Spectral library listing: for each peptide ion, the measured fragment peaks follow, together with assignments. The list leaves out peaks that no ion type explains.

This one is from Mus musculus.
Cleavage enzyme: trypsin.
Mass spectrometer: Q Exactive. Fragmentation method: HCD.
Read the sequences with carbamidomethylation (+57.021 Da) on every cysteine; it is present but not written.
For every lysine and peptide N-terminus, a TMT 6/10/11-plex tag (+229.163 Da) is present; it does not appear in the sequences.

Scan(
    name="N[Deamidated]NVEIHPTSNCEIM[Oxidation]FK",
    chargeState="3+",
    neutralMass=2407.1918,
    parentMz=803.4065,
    x=[102.056, 110.072, 133.043, 171.113, 181.097, 199.108, 230.170, 235.119, 251.150, 275.081, 290.081, 345.197, 376.276, 400.183, 404.125, 431.246, 459.241, 469.251, 523.345, 530.314, 558.309, 606.382, 659.357, 669.338, 670.380, 687.352, 689.261, 719.466, 772.441, 800.436, 813.375, 848.509, 909.500, 912.510, 937.495, 1008.539, 1122.582, 1209.614, 1407.717, 1408.721],
    relInt=[2, 62, 2, 8, 6, 6, 34, 12, 3, 2, 4, 11, 28, 4, 2, 4, 18, 8, 24, 14, 22, 43, 13, 3, 7, 100, 3, 18, 11, 57, 3, 7, 11, 2, 22, 5, 2, 4, 3, 3],
    annotation=["imm. E", "imm. H", "imm. C(cam)", "internal PT-CO", "internal PT-H2O", "internal PT", "tag ion", "internal HP", "internal IH", "internal NC", "internal CE", "b1", "y1", "internal PTSN", "internal NCE", "a2", "b2", "b6²⁺", "y2", "a3", "b3", "y3-CH4SO", "a4", "b4-H2O", "y3", "b4", "internal PTSNCE", "y4-CH4SO", "a5", "b5", "b12²⁺", "y5-CH4SO", "a6", "y5", "b6", "y6-CH4SO", "y7-CH4SO", "y8-CH4SO", "y10-CH4SO", "y10-CH4SO iso1"]
)
P(correct): 0.95

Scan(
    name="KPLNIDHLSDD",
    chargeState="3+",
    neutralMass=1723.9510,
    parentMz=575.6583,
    x=[110.072, 134.045, 175.071, 201.123, 203.066, 223.155, 225.098, 230.170, 231.061, 249.071, 251.150, 253.093, 294.218, 325.186, 342.743, 366.177, 399.286, 456.307, 512.850, 553.296, 559.433, 561.851, 570.363, 587.428, 629.887, 638.892, 690.357, 911.612, 1139.720],
    relInt=[78, 3, 3, 2, 8, 3, 3, 33, 1, 4, 3, 4, 13, 3, 2, 2, 5, 28, 8, 3, 3, 2, 100, 13, 4, 9, 3, 2, 4],
    annotation=["imm. H", "y1", "internal SD-CO", "internal LS", "internal SD", "internal HL-CO", "internal DH-CO", "tag ion", "y2-H2O", "y2", "internal HL", "internal DH", "b1²⁺", "internal PLN", "b2²⁺", "internal IDH", "b3²⁺", "b4²⁺", "b5²⁺", "internal PLNID", "a1", "b6-NH3²⁺", "b6²⁺", "b1", "b7-H2O²⁺", "b7²⁺", "internal PLNIDH", "b4", "b6"]
)
P(correct): 0.99

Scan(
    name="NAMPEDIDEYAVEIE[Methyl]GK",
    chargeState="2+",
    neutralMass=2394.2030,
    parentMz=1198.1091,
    x=[102.055, 136.076, 199.108, 227.103, 230.170, 316.218, 342.130, 344.213, 376.276, 387.256, 415.250, 433.298, 455.213, 518.297, 546.291, 570.241, 576.356, 689.440, 772.387, 818.487, 887.411, 917.549, 988.586, 1000.498, 1115.523, 1244.573, 1280.698],
    relInt=[2, 6, 2, 6, 79, 17, 12, 67, 35, 44, 100, 9, 3, 16, 55, 7, 33, 22, 2, 12, 21, 6, 8, 3, 6, 4, 3],
    annotation=["imm. E", "imm. Y", "internal PE-CO", "internal PE", "tag ion", "a1", "internal PED", "b1", "y1", "a2", "b2", "y2", "internal PEDI", "a3", "b3", "internal PEDID", "y3", "y4", "b5", "y5", "b6", "y6", "y7", "b7", "b8", "b9", "y9"]
)
P(correct): 0.90